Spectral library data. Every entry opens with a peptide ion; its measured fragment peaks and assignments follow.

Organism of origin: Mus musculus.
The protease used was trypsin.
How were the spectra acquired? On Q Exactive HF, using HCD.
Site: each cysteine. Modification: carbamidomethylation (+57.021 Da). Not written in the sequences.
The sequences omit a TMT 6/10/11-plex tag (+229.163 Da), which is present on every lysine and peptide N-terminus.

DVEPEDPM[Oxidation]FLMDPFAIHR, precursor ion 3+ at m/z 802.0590
mz 120.081; intensity 301; id F immonium
mz 153.102; intensity 134
mz 158.092; intensity 66; id y1-NH3
mz 175.119; intensity 392; id y1
mz 181.097; intensity 149
mz 217.133; intensity 73; id int(PF-CO)
mz 227.103; intensity 44; id int(EP)
mz 230.170; intensity 263; id intact tag
mz 233.165; intensity 54
mz 245.095; intensity 386; id int(PM[Oxidation])
mz 245.128; intensity 66; id int(PF)
mz 251.150; intensity 35; id int(IH)
mz 252.145; intensity 98
mz 284.124; intensity 72
mz 295.151; intensity 139; id y2-NH3
mz 296.124; intensity 45
mz 312.178; intensity 118; id y2
mz 316.165; intensity 139; id int(PFA)
mz 328.165; intensity 40
mz 342.129; intensity 217; id int(PED)
mz 345.196; intensity 237; id b1
mz 365.238; intensity 72
mz 392.164; intensity 74; id int(PM[Oxidation]F)
mz 393.233; intensity 114
mz 397.208; intensity 45
mz 408.235; intensity 36; id y3-NH3
mz 416.270; intensity 90; id a2
mz 425.262; intensity 54; id y3
mz 431.192; intensity 36; id int(DPFA)
mz 444.265; intensity 216; id b2
mz 484.324; intensity 56
mz 496.299; intensity 84; id y4
mz 506.245; intensity 38
mz 540.302; intensity 57
mz 545.313; intensity 114; id a3
mz 566.308; intensity 37; id int(PFAIH)
mz 573.309; intensity 761; id b3
mz 627.334; intensity 97
mz 643.367; intensity 66; id y5
mz 723.392; intensity 72; id y6-NH3
mz 735.882; intensity 35
mz 740.420; intensity 1000; id y6
mz 746.407; intensity 56
mz 756.391; intensity 35
mz 767.441; intensity 96
mz 770.922; intensity 277
mz 774.403; intensity 128
mz 799.404; intensity 145; id b5
mz 855.447; intensity 57; id y7
mz 896.421; intensity 103; id b6-H2O
mz 914.431; intensity 698; id b6
mz 986.487; intensity 82; id y8
mz 1001.541; intensity 53
mz 1057.520; intensity 98
mz 1099.572; intensity 45; id y9
mz 1148.609; intensity 90
mz 1170.604; intensity 37
mz 1246.640; intensity 37; id y10
mz 1247.642; intensity 47; id y10 isotope
mz 1311.673; intensity 43
mz 1382.710; intensity 75
mz 1383.709; intensity 81
mz 1385.719; intensity 67
mz 1386.717; intensity 71
Confidence: confident, 99%

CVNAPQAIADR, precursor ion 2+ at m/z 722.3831
mz 134.993; intensity 28
mz 136.076; intensity 164
mz 157.134; intensity 54
mz 158.092; intensity 121; id y1-NH3
mz 173.150; intensity 30
mz 175.119; intensity 805; id y1
mz 176.160; intensity 83
mz 178.053; intensity 137
mz 186.153; intensity 40
mz 188.160; intensity 130
mz 210.026; intensity 139
mz 213.484; intensity 109
mz 213.490; intensity 448
mz 221.096; intensity 44
mz 226.119; intensity 293
mz 230.170; intensity 1000; id intact tag
mz 230.177; intensity 71
mz 242.488; intensity 27
mz 248.181; intensity 749
mz 248.187; intensity 62
mz 273.213; intensity 41
mz 290.147; intensity 30; id y2
mz 297.156; intensity 279; id int(APQ)
mz 301.207; intensity 52
mz 301.424; intensity 150
mz 301.434; intensity 34
mz 330.233; intensity 29
mz 361.183; intensity 40; id y3
mz 362.206; intensity 323; id a1
mz 368.193; intensity 27; id int(APQA)
mz 376.275; intensity 272
mz 382.167; intensity 95
mz 386.272; intensity 29
mz 390.200; intensity 370; id b1
mz 410.240; intensity 53; id int(PQAI)
mz 461.274; intensity 90; id a2
mz 463.250; intensity 84
mz 474.266; intensity 29; id y4
mz 475.345; intensity 49
mz 489.270; intensity 114; id b2
mz 533.567; intensity 27
mz 545.305; intensity 42; id y5
mz 575.318; intensity 45; id a3
mz 576.392; intensity 40
mz 596.303; intensity 31; id int(PQAIAD)
mz 603.313; intensity 338; id b3
mz 646.355; intensity 106; id a4
mz 655.362; intensity 28
mz 674.350; intensity 471; id b4
mz 753.389; intensity 54; id b5-H2O
mz 769.402; intensity 54
mz 770.417; intensity 194; id y7
mz 841.452; intensity 38; id y8
mz 899.458; intensity 53; id b6
mz 955.496; intensity 92; id y9
mz 969.523; intensity 30
mz 970.495; intensity 45; id b7
mz 1054.563; intensity 97; id y10
mz 1214.596; intensity 44
mz 1285.633; intensity 190
mz 1285.716; intensity 36
mz 1286.712; intensity 40
mz 1289.642; intensity 88
mz 1417.365; intensity 27
Confidence: confident, 99%

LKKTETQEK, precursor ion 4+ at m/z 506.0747
mz 155.126; intensity 68
mz 156.123; intensity 53
mz 157.133; intensity 64
mz 158.136; intensity 106
mz 159.133; intensity 43
mz 173.150; intensity 73
mz 175.119; intensity 114
mz 175.156; intensity 47
mz 176.160; intensity 84
mz 186.153; intensity 52
mz 188.160; intensity 90
mz 195.088; intensity 31
mz 219.147; intensity 31
mz 230.170; intensity 1000; id intact tag
mz 230.176; intensity 77
mz 248.181; intensity 425
mz 248.187; intensity 32
mz 301.244; intensity 31
mz 301.431; intensity 31
mz 315.259; intensity 65; id a1
mz 329.238; intensity 64
mz 336.762; intensity 43
mz 343.254; intensity 76; id b1
mz 376.275; intensity 259; id y1
mz 420.626; intensity 49
mz 429.958; intensity 36; id b5 3+
mz 430.292; intensity 36; id b5 3+ isotope
mz 442.322; intensity 39
mz 454.309; intensity 43
mz 487.308; intensity 50; id y2-H2O
mz 496.995; intensity 47
mz 499.344; intensity 69
mz 516.371; intensity 43
mz 565.870; intensity 42
mz 598.043; intensity 48
mz 599.408; intensity 58
mz 616.053; intensity 30
mz 616.350; intensity 73; id y3-NH3
mz 616.384; intensity 63
mz 621.726; intensity 73
mz 622.055; intensity 191
mz 627.403; intensity 131
mz 633.376; intensity 100; id y3
mz 644.433; intensity 39; id b5 2+
mz 734.424; intensity 123; id y4
mz 740.488; intensity 42
mz 744.945; intensity 37
mz 753.952; intensity 32
mz 762.458; intensity 31
mz 819.501; intensity 40
mz 844.510; intensity 32
mz 845.007; intensity 39
mz 845.505; intensity 45
mz 848.014; intensity 32
mz 853.020; intensity 88
mz 854.015; intensity 145
mz 856.025; intensity 83
mz 857.024; intensity 100
mz 863.468; intensity 55; id y5
mz 964.515; intensity 75; id y6
mz 1546.903; intensity 37
mz 1549.894; intensity 68
mz 1552.902; intensity 33
mz 1558.922; intensity 55
Confidence: confident, 99%

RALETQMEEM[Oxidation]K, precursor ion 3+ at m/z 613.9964
mz 136.076; intensity 87
mz 155.082; intensity 249
mz 167.082; intensity 153
mz 175.119; intensity 114
mz 176.160; intensity 96
mz 188.160; intensity 83
mz 195.077; intensity 144
mz 213.087; intensity 93
mz 215.160; intensity 90
mz 219.147; intensity 97
mz 226.119; intensity 269
mz 230.114; intensity 120
mz 230.170; intensity 1000; id intact tag
mz 231.098; intensity 76
mz 248.181; intensity 627
mz 258.098; intensity 82
mz 261.090; intensity 83
mz 271.702; intensity 101
mz 275.125; intensity 95
mz 301.243; intensity 93
mz 301.421; intensity 109
mz 301.432; intensity 79
mz 302.184; intensity 79
mz 311.208; intensity 81
mz 322.187; intensity 104
mz 336.224; intensity 230
mz 350.195; intensity 77
mz 350.221; intensity 191; id b4 2+
mz 376.276; intensity 730; id y1
mz 386.271; intensity 124; id b1
mz 386.747; intensity 135
mz 391.739; intensity 100; id b5-H2O 2+
mz 400.745; intensity 101; id b5 2+
mz 409.258; intensity 130
mz 440.282; intensity 265; id b2-NH3
mz 442.761; intensity 102
mz 450.777; intensity 426
mz 455.769; intensity 99; id b6-H2O 2+
mz 459.313; intensity 677; id y2-CH4SO
mz 464.774; intensity 372; id b6 2+
mz 516.297; intensity 98
mz 521.813; intensity 84
mz 530.294; intensity 102; id b7 2+
mz 553.366; intensity 304; id b3-NH3
mz 570.345; intensity 176
mz 580.817; intensity 81
mz 588.355; intensity 628; id y3-CH4SO
mz 594.816; intensity 202; id b8 2+
mz 682.409; intensity 312; id b4-NH3
mz 699.388; intensity 207
mz 699.435; intensity 210; id b4
mz 717.399; intensity 432; id y4-CH4SO
mz 756.453; intensity 80
mz 772.488; intensity 103; id a5
mz 782.472; intensity 106; id b5-H2O
mz 783.454; intensity 146; id b5-NH3
mz 800.483; intensity 121; id b5
mz 848.438; intensity 256; id y5-CH4SO
mz 900.547; intensity 204; id a6
mz 911.515; intensity 108; id b6-NH3
mz 928.542; intensity 274; id b6
mz 959.466; intensity 74
mz 1031.589; intensity 128
mz 1042.622; intensity 209
Confidence: confident, 98%